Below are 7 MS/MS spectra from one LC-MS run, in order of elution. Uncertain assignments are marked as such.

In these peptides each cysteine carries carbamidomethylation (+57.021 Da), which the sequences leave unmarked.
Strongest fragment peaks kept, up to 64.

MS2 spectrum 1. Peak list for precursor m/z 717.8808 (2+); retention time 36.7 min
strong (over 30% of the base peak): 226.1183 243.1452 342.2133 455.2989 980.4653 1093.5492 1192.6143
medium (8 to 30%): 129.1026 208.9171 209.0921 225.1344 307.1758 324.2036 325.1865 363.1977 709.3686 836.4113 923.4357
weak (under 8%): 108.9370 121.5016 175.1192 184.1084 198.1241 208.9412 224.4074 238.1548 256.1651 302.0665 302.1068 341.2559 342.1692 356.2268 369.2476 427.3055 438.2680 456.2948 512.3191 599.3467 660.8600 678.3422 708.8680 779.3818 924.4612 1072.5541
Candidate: NKVIGSGTSLDTSR
Reliability: near certain, 99%
Competing matches: n/a
Fragment annotation:
175.1192 y1
225.1344 b2-H2O
226.1183 b2-NH3
243.1452 b2
324.2036 b3-H2O
325.1865 b3-NH3
341.2559 int KVI
342.2133 b3
363.1977 y3
427.3055 a4
438.2680 b4-NH3
455.2989 b4
512.3191 b5
599.3467 b6
660.8600 y13++
678.3422 y6
709.3686 parent-NH3++
779.3818 y7
836.4113 y8
923.4357 y9
980.4653 y10
1072.5541 b11
1093.5492 y11
1192.6143 y12

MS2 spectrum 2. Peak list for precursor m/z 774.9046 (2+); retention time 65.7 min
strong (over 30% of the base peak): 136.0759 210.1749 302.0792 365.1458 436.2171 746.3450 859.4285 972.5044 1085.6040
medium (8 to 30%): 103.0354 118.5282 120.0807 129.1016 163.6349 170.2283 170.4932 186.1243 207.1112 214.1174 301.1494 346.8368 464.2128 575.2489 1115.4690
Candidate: YSNVLLINQNENK
Reliability: very likely, 90%
Competing matches: n/a
Fragment annotation:
129.1016 y1-H2O
136.0759 imm(Y)
186.1243 int NV-CO
214.1174 int NV
301.1494 int SNV
365.1458 b3
436.2171 a4
464.2128 b4
746.3450 y6
859.4285 y7
972.5044 y8
1085.6040 y9

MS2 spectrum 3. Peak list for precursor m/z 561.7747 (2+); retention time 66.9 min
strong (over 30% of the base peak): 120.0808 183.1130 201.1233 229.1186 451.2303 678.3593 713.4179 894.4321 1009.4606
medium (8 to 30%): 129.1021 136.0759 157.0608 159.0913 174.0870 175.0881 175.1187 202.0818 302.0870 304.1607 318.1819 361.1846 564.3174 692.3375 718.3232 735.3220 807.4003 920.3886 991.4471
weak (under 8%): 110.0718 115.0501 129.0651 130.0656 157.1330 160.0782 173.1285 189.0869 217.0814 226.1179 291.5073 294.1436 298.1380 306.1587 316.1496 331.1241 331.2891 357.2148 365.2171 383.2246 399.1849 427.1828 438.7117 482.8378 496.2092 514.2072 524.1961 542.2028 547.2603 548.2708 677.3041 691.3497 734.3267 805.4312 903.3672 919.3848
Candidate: LDSENIFER
Reliability: near certain, 99%
Competing matches: n/a
Fragment annotation:
120.0808 imm(F)
175.1187 y1
189.0869 int SE-CO
201.1233 a2
217.0814 int SE
229.1186 b2
298.1380 b3-H2O
304.1607 y2
316.1496 b3
331.1241 int SEN
427.1828 b4-H2O
438.7117 y7-H2O++
451.2303 y3
542.2028 b5-NH3
564.3174 y4
678.3593 y5
807.4003 y6
894.4321 y7
991.4471 y8-H2O
1009.4606 y8

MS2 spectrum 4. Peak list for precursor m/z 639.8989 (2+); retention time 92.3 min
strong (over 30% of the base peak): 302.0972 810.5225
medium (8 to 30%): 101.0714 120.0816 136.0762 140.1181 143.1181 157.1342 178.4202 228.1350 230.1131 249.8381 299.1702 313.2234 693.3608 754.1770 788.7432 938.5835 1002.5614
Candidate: GLGIQPNILVVR
Reliability: very likely, 90%
Competing matches: n/a
Fragment annotation:
101.0714 imm(Q)
143.1181 a2
228.1350 b3
299.1702 int GIQ
810.5225 y7
938.5835 y8

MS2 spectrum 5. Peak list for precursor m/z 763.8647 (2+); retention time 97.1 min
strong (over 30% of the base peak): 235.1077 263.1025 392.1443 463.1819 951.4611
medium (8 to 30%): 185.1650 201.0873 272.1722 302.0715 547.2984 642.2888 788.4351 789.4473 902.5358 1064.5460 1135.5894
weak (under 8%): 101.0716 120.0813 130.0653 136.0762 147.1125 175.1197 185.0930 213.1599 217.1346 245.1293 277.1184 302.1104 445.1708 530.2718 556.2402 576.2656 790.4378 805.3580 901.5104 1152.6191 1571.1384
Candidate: DFEAIPNLAMDYK
Reliability: near certain, 99%
Competing matches: n/a
Fragment annotation:
120.0813 imm(F)
136.0762 imm(Y)
147.1125 y1
201.0873 int EA
235.1077 a2
263.1025 b2
277.1184 int FE
392.1443 b3
445.1708 b4-H2O
463.1819 b4
556.2402 y4
576.2656 b5
642.2888 int PNLAMD
951.4611 y8
1064.5460 y9
1135.5894 y10

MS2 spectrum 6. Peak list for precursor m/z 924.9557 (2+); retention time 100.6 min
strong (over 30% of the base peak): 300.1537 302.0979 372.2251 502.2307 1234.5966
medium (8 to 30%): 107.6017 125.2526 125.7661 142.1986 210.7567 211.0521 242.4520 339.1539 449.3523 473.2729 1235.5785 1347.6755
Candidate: LADAMIAEFDGLETPAGK
Reliability: very likely, 90%
Competing matches: n/a
Fragment annotation:
300.1537 b3
372.2251 y4
473.2729 y5
502.2307 b5
1234.5966 y12
1347.6755 y13

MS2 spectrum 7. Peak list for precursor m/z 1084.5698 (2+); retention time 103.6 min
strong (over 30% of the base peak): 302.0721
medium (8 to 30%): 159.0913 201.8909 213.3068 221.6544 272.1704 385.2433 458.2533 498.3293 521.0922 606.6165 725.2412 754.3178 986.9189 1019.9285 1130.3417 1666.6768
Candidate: LLSAIIEQNSDENGIIWPR
Reliability: toss-up, 60%
Competing matches: n/a
Fragment annotation:
159.0913 imm(W)
272.1704 y2
385.2433 b4
458.2533 y3
498.3293 b5

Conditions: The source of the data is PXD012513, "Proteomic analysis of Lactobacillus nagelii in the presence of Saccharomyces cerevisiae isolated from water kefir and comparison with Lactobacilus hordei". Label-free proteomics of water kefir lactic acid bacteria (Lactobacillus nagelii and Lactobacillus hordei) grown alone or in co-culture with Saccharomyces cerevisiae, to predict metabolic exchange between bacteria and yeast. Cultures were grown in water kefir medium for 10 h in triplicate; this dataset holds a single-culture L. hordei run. Sample conditions: organism: Liquorilactobacillus hordei; strain: TMW 1.1822; material: whole culture cells; treatment: none (single culture); time: 10 hour; medium: water kefir medium. The peptides come from proteins digested with trypsin. The mass spectrometer used was Q Exactive HF, with HCD as the fragmentation method.